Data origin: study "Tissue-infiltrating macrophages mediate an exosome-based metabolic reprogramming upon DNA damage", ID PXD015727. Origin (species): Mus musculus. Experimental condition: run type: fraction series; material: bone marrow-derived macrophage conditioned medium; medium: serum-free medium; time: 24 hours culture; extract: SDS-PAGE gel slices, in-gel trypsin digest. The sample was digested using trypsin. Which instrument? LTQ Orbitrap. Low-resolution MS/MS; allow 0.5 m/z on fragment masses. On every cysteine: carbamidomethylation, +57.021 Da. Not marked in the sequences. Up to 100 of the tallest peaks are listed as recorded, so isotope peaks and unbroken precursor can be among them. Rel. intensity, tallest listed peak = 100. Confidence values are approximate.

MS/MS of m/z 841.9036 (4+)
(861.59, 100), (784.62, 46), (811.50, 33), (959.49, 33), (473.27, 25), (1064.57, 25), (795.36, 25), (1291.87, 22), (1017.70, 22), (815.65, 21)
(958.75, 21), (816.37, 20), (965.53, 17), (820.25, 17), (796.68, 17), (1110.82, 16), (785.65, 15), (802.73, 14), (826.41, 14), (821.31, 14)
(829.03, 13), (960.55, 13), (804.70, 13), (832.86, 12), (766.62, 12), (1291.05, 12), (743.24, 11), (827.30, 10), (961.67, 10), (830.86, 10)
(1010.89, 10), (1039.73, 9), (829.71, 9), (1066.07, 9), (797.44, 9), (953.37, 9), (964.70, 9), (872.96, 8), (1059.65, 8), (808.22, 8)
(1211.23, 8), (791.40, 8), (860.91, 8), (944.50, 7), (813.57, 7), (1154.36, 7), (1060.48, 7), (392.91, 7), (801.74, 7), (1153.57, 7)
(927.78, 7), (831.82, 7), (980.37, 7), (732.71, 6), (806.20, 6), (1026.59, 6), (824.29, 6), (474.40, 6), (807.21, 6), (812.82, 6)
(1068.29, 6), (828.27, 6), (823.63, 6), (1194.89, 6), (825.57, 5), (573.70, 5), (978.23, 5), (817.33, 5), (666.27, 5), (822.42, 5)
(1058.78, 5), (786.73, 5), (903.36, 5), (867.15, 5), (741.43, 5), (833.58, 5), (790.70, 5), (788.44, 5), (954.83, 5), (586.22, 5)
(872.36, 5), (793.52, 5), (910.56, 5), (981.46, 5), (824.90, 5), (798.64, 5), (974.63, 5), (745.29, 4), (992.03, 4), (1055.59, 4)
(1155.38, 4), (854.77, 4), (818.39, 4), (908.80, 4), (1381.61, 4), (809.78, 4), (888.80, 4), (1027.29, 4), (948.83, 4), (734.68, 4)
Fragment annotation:
- 473.27: y4
- 784.62: y7
- 872.96: y14^2
- 1039.73: y17^2
- 953.37: b17^2
- 1017.70: b18^2
- 1110.82: b19^2
- 1211.23: b21^2
- 1291.05: b22^2
- 766.62: b14-18^2 or y7-18
- 474.40: y4 iso1
- 785.65: y7 iso1
Call: VAFGEDIDLPETFDAREQWSNCPTIGQIR
Confidence: 0.99
Modifications: only the fixed ones; Molecular formula: C147H222N40O49S; Calculated mass: 3363.5830 Da; Mass error: +0.7 ppm; Share of listed intensity explained: 18%; Bonds covered: 8 of 28; Neutral mass: 3363.585 Da; Order taken from the database: V1-T12, F13-A15, R16-E17, S20-N21, P23-I25, G26-R29